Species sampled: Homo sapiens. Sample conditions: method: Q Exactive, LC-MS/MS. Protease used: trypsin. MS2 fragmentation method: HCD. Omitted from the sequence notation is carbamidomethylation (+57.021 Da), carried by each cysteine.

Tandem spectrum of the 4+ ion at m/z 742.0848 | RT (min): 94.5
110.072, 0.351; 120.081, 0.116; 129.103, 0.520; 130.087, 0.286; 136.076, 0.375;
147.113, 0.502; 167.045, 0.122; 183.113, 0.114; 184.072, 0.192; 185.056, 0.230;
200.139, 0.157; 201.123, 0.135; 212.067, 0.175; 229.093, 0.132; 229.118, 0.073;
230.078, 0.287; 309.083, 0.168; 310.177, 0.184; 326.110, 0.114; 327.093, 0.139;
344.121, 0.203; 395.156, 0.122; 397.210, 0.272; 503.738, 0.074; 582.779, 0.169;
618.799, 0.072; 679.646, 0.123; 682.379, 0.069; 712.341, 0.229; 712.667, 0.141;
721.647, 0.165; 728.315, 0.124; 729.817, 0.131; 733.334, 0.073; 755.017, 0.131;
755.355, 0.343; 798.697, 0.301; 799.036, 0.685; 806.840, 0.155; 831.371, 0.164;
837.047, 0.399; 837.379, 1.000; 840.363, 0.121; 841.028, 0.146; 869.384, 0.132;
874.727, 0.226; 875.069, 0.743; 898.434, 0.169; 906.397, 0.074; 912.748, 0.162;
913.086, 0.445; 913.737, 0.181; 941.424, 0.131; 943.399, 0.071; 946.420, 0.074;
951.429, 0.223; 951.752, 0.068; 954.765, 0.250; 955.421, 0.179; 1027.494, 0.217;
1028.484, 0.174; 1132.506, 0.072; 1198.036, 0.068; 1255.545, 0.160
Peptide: NNN(+0.98)IDMEVERPSNSEAHETDTAISYK
Chance of being right: 60%
Alternative assignments: NNNIDMEVERPSN(+0.98)SEAHETDTAISYK (15%); NN(+0.98)NIDMEVERPSNSEAHETDTAISYK (5%); N(+0.98)NNIDMEVERPSNSEAHETDTAISYK (5%)
These differ only in where the modification sits.
Protein: Cordon-bleu protein-like 1 (COBLL1, Q53SF7)
Location: 552-577
Organism: Homo sapiens
Neutral mass: 2964.310 Da
Peak identities (top candidate):
* 110.072 = imm(H)
* 129.103 = y1-H2O+
* 130.087 = y1-NH3+
* 136.076 = imm(Y)
* 147.113 = y1+
* 212.067 = b2-NH3+
* 229.093 = b2+
* 310.177 = y2+
* 326.110 = b3-H2O+
* 327.093 = b3-NH3+
* 344.121 = b3+
* 397.210 = y3+
* 582.779 = y10++
* 682.379 = y6+
* 755.017 = y20+++
* 755.355 = y20+++ M+1
* 798.697 = y21+++
* 799.036 = y21+++ M+1
* 837.047 = y22+++
* 837.379 = y22+++ M+1
* 874.727 = y23+++
* 898.434 = y8+
* 913.086 = y24+++
* 1027.494 = y9+